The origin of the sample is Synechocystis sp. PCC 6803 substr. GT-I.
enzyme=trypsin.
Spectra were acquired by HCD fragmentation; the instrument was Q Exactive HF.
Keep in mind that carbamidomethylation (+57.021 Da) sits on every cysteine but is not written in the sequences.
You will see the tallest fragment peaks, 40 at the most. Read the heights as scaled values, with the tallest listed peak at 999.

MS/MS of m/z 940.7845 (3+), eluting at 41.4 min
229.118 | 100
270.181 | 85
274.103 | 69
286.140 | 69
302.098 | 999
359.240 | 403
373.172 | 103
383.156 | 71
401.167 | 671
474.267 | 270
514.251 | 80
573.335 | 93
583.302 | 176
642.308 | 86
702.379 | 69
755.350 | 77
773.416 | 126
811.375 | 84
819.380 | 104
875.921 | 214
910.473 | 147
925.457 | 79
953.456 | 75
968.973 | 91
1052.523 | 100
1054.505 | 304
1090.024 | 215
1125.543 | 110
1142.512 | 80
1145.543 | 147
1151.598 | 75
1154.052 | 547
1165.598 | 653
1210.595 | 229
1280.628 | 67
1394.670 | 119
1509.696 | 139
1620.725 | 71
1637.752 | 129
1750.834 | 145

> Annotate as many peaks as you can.
int EV: 229.118
int VIG: 270.181
a3: 274.103
int GEV: 286.140
b3: 302.098
y3: 359.240
a4: 373.172
b4-H2O: 383.156
b4: 401.167
y4: 474.267
b5: 514.251
y5: 573.335
y11++: 583.302
b7: 642.308
y6: 702.379
y14++: 755.350
y7: 773.416
y15++: 819.380
y16++: 875.921
y8: 910.473
y17++: 925.457
y18++: 968.973
y20++: 1054.505
y21++: 1090.024
y22++: 1125.543
y23-NH3++: 1145.543
y23++: 1154.052
y11: 1165.598
y24++: 1210.595
y12: 1280.628
y13: 1394.670
y14: 1509.696
y15-NH3: 1620.725
y15: 1637.752
y16: 1750.834

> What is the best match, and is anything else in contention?
DGEVIGAAGNSVIQDNDPSAHAEVN(deam)AIR
ID confidence: very high, 99%

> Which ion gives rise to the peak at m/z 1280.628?
m/z 1280.628 corresponds to y12, i.e. the last 12 residues (DPSAHAEVNAIR), charge 1+.

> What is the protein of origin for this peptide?
Sll0051 protein (sll0051, Q55162), residues 37 to 64.